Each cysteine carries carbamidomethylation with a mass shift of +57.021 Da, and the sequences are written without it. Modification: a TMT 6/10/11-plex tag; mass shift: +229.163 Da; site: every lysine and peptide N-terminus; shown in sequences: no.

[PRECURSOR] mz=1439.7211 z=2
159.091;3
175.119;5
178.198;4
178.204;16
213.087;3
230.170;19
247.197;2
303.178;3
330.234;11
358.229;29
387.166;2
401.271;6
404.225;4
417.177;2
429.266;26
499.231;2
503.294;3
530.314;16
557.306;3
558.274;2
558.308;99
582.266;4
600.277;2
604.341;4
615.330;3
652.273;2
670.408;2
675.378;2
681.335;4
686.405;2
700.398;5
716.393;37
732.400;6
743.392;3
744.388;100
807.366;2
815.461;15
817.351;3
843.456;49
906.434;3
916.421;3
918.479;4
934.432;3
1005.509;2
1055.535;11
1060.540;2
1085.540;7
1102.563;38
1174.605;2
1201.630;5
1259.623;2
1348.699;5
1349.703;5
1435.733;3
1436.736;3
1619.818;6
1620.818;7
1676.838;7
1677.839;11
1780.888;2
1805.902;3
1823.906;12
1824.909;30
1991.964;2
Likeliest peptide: QAEWVPDFGPSSFVPSWGATVTGAR
How sure: 99%
Other contenders: none close
Mods: only the fixed ones
Molecular formula: C130[13C]4H193N32[15N]O38
Theoretical neutral mass: 2877.4289 Da
Bonds covered: 21 of 24
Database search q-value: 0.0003
Protein: Formimidoyltransferase-cyclodeaminase (Ftcd, Q91XD4)
Residues whose order the peaks leave open: P6-D7, P10-S11, G23-A24
Marked peaks:
imm W	159.091
y1	175.119
int(PD)	213.087
intact tag	230.170
y3	303.178
a1	330.234
b1	358.229
int(AEW)	387.166
a2	401.271
y4	404.225
int(PDFG)	417.177
b2	429.266
int(PSWGA)	499.231
y5	503.294
a3	530.314
b3	558.308
int(PSWGAT)	600.277
y6	604.341
y7	675.378
a4	716.393
y8	732.400
b4	744.388
a5	815.461
b5	843.456
y9	918.479
y10	1005.509
b7	1055.535
y11-17	1085.540
y11	1102.563
y12	1201.630
b9	1259.623
y13	1348.699
y13 isotope	1349.703
y14	1435.733
y14 isotope	1436.736
y16	1619.818
y16 isotope	1620.818
y17	1676.838
y17 isotope	1677.839
y18-18	1805.902
y18	1823.906

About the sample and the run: Sample origin: Mus musculus. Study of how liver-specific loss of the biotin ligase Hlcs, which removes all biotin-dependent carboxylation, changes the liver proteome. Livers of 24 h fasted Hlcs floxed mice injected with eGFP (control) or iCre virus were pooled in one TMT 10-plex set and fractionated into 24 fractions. The protease used was trypsin. Tandem mass spectra were obtained on Orbitrap Fusion Lumos by means of HCD fragmentation.